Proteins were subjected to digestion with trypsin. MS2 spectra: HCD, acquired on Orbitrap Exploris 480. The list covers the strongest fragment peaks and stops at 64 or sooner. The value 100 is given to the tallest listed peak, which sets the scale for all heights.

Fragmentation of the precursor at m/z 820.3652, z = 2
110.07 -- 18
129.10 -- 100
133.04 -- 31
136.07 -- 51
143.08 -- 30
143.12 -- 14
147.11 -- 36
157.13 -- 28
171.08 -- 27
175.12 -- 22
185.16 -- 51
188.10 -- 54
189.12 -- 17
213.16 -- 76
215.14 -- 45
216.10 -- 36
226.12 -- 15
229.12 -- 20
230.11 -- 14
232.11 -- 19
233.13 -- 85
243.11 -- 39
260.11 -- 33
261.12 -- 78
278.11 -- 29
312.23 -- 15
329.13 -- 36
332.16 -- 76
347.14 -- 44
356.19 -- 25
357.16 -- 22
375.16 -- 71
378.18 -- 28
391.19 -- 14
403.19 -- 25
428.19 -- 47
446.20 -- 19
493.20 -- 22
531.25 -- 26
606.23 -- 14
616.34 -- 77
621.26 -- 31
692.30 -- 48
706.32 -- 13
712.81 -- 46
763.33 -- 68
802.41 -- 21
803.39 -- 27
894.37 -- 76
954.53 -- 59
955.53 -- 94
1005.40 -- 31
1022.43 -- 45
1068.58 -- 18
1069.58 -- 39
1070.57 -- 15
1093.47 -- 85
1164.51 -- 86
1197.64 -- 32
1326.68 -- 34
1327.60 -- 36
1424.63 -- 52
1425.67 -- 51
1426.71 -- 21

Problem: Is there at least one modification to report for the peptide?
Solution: Yes. Modification list: carbamidomethylation on C13.

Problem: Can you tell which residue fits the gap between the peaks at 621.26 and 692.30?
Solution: The residue matching the gap of 71.04 is alanine (A), residue mass 71.04.

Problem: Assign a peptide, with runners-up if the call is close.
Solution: NTPYAAQMAAQDC[Carbamidomethyl]AK [0.99]

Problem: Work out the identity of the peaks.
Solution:
y1-H2O: 129.10
immonium C(cam): 133.04
immonium Y: 136.07
y1: 147.11
a2: 188.10
b2: 216.10
internal-PYA: 332.16
y3: 378.18
internal-PYAA: 403.19
y4: 493.20
internal-PYAAQ: 531.25
y5: 621.26
y6: 692.30
y13++: 712.81
y7: 763.33
y8: 894.37
y9-NH3: 1005.40
y9: 1022.43
y10: 1093.47
y11: 1164.51
y13: 1424.63